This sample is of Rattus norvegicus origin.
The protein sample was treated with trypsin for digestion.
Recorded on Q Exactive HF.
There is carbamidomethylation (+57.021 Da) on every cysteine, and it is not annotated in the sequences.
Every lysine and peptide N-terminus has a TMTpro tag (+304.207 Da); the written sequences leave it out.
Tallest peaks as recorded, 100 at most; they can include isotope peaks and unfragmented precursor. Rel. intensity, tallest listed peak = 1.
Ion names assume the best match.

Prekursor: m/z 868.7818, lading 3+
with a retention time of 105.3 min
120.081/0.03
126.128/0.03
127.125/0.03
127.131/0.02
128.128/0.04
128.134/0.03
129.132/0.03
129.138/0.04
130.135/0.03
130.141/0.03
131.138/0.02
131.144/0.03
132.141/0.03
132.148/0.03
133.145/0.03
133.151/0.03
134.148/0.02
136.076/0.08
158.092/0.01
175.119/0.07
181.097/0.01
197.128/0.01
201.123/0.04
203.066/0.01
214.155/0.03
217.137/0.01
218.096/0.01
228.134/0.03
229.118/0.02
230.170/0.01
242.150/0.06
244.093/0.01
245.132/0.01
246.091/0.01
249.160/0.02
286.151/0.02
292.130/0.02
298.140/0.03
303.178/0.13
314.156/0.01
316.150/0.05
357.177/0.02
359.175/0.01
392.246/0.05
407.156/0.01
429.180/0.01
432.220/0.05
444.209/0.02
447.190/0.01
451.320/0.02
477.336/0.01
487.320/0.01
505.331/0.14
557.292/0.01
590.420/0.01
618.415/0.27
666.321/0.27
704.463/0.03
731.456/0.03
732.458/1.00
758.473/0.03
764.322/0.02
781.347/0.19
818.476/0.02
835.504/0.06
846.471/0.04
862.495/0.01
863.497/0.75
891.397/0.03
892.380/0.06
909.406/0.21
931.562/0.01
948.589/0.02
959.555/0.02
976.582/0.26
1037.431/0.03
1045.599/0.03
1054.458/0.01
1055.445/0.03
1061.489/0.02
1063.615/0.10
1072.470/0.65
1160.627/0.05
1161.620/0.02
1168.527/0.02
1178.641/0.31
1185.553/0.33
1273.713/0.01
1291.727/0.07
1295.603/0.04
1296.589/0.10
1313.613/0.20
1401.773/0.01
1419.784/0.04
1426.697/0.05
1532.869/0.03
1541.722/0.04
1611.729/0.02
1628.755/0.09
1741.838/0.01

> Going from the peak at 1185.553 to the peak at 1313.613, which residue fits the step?
The spacing of 128.060 matches glutamine (Q), whose residue mass is 128.059.

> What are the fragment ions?
y1 (175.12), y2 (303.18), y3 (432.22), y5 (666.32), y6 (781.35), y7 (909.41), y8 (1072.47), y9 (1185.55), y10 (1313.61), y11 (1426.70), y12 (1541.72), y13 (1628.76), y14 (1741.84), b1 (392.25), b2 (505.33), b3 (618.42), b4 (732.46), b5 (863.50), b6 (976.58), b7 (1063.62), b8 (1178.64), b9 (1291.73), b10 (1419.78), b11 (1532.87), y1-NH3 (158.09), y2-NH3 (286.15), y6-NH3 (764.32), y7-H2O (891.40), y7-NH3 (892.38), y8-H2O (1054.46), y8-NH3 (1055.45), y9-NH3 (1168.53), y10-H2O (1295.60), y10-NH3 (1296.59), y13-NH3 (1611.73), b2-H2O (487.32), b5-NH3 (846.47), b6-NH3 (959.56), b7-H2O (1045.60), b8-H2O (1160.63), b9-H2O (1273.71), b10-H2O (1401.77), a2 (477.34), a3 (590.42), a4 (704.46), a5 (835.50), a6 (948.59), int(LS) (201.12), int(SD) (203.07), int(LQ-CO) (214.16), int(ML-CO) (217.14), int(NM-CO) (218.10), int(LN) (228.13), int(DL) (229.12), int(LQ) (242.15), int(QD) (244.09), int(ML) (245.13), int(NM) (246.09), int(YQ) (292.13), int(LSD-H2O) (298.14), int(LSD) (316.15), int(DLQ) (357.18), int(LNM) (359.18), int(YQD) (407.16), int(SDLQ) (444.21), int(MLSD) (447.19), imm. F (120.08), imm. Y (136.08), reporter ion (126.13), reporter ion (127.13), reporter ion (127.13), reporter ion (128.13), reporter ion (128.13), reporter ion (129.13), reporter ion (129.14), reporter ion (130.14), reporter ion (130.14), reporter ion (131.14), reporter ion (131.14), reporter ion (132.14), reporter ion (132.15), reporter ion (133.15), reporter ion (133.15), reporter ion (134.15)

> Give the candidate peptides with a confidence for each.
  SLLNMLSDLQIYQDSFEQR: secure, 99%

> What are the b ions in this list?
b1, b2, b3, b4, b5, b6, b7, b8, b9, b10 and b11.

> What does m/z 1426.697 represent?
The peak at m/z 1426.697 is assigned to y11, which represents the last 11 residues (LQIYQDSFEQR), charge 1+.

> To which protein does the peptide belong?
Cullin-4B (Cul4b, A6JMK5), residues 428 to 446.